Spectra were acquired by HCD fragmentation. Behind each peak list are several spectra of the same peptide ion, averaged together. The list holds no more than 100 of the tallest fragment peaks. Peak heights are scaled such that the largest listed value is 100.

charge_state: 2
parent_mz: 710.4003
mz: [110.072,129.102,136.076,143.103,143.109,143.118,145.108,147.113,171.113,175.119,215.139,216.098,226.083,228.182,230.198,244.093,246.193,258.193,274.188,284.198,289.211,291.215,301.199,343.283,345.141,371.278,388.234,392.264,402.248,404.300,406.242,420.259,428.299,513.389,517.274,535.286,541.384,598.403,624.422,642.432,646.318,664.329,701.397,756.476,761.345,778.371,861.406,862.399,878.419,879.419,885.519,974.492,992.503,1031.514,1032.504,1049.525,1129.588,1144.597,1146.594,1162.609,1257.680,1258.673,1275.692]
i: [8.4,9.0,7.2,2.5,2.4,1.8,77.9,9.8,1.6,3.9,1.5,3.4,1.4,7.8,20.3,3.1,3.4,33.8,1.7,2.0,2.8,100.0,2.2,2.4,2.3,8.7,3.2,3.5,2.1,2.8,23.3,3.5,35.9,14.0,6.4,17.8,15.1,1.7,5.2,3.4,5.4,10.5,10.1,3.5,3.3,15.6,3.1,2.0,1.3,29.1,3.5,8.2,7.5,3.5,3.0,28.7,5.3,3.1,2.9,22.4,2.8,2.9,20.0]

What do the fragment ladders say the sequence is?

The precursor ion (m/z 710.4003, charge 2+) has a neutral mass of 1418.786 Da.

y ions read from the C-terminal end; the starting point is water plus a proton (19.018):
y1 291.215: +272.197 = K(+144.10)
y2 406.242: +115.027 = D
y3 535.286: +129.044 = E
y4 664.329: +129.043 = E
y5 778.371: +114.042 = N
y6 879.419: +101.048 = T
y7 992.503: +113.084 = L/I
y8 1049.525: +57.022 = G
y9 1162.609: +113.084 = L/I
What is left from the last y ion to MH+: 257.18 = L/I with the terminal +144.10

We read the b series from the N-terminus, starting from a proton (1.007):
b1 258.193: +257.186 = L/I with the terminal +144.10
b2 371.278: +113.085 = L/I
b3 428.299: +57.021 = G
b4 541.384: +113.085 = L/I
b5 642.432: +101.048 = T
b6 756.476: +114.044 = N
b7 885.519: +129.043 = E
b9 1129.588: +244.069 = a gap, perhaps D + E, or M(+15.99) + P
Going from the last b ion to the whole peptide (MH+ minus water): 272.19 = K(+144.10)

Result: [iTRAQ4plex]-LLGLTNEEDK[iTRAQ4plex], 1418.786 Da (calculated). The masses do not tell L from I, so that choice is not read from the ladders.

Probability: 99%
Labelled peaks: 291.215 [y1] | 145.108 [tag ion] | 428.299 [b3] | 258.193 [b1] | 879.419 [y6] | 1049.525 [y8] | 406.242 [y2] | 1162.609 [y9] | 230.198 [a1] | 535.286 [y3] | 778.371 [y5] | 541.384 [b4] | 513.389 [a4] | 664.329 [y4] | 701.397 [precursor-H2O++] | 371.278 [b2] | 974.492 [y7-H2O] | 992.503 [y7] | 517.274 [y3-H2O] | 646.318 [y4-H2O] | 1129.588 [b9] | 624.422 [b5-H2O] | 885.519 [b7] | 1031.514 [y8-H2O] | 756.476 [b6] | 642.432 [b5] | 216.098 [internal-TN] | 761.345 [y5-NH3] | 388.234 [y2-H2O] | 1144.597 [y9-H2O] | 244.093 [internal-NE] | 861.406 [y6-H2O] | 1032.504 [y8-NH3] | 343.283 [a2] | 345.141 [internal-TNE] | 862.399 [y6-NH3] | 284.198 [internal-LGL] | 143.118 [internal-LG-CO] | 274.188 [y1-NH3] | 171.113 [internal-LG] | 215.139 [internal-LT] | 226.083 [internal-NE-H2O]